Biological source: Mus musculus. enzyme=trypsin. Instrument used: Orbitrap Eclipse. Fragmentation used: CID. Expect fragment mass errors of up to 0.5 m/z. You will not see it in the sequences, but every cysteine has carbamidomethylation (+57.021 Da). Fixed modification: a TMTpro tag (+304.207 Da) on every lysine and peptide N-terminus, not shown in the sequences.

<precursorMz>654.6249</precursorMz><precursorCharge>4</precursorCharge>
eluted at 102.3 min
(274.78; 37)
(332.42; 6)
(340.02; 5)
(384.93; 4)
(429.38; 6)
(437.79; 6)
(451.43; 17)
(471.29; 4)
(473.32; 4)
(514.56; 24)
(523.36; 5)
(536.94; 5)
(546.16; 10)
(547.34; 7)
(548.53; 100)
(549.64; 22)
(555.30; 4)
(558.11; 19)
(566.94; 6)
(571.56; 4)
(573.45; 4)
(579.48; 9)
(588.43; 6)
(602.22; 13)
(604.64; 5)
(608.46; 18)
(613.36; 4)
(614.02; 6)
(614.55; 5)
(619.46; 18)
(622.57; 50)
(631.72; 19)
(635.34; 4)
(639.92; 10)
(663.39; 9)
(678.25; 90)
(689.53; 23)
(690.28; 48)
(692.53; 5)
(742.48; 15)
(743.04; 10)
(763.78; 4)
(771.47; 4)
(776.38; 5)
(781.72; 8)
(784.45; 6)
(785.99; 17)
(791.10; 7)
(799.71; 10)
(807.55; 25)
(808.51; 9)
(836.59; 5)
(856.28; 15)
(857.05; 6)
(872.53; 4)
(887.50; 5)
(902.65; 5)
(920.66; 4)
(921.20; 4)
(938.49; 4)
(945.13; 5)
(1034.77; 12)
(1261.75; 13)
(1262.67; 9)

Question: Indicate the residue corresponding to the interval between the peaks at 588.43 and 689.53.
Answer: Between the peaks lies a gap of 101.10, matching threonine (T), for which the residue mass is 101.05.

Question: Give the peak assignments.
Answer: 451.43 (y1); 548.53 (y2); 274.78 (y2^2+); 663.39 (y3); 332.42 (y3^2+); 678.25 (y10^2+); 742.48 (y11^2+); 785.99 (y12^2+); 836.59 (y13^2+); 588.43 (b3); 689.53 (b4); 1261.75 (b10); 631.72 (b10^2+); 799.71 (b14^2+); 856.28 (b15^2+); 920.66 (b16^2+); 1034.77 (b18^2+); 887.50 (y5-18); 622.57 (b10-18^2+); 549.64 (y2 isotope); 1262.67 (b10 isotope)

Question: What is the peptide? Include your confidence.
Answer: ALVTPASTSEPPAALELDPK (99%)

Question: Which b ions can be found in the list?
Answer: b3, b4, b10, b14, b15, b16 and b18.

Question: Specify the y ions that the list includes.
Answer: y1, y2, y3, y10, y11, y12 and y13.

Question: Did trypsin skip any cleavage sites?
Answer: No missed sites.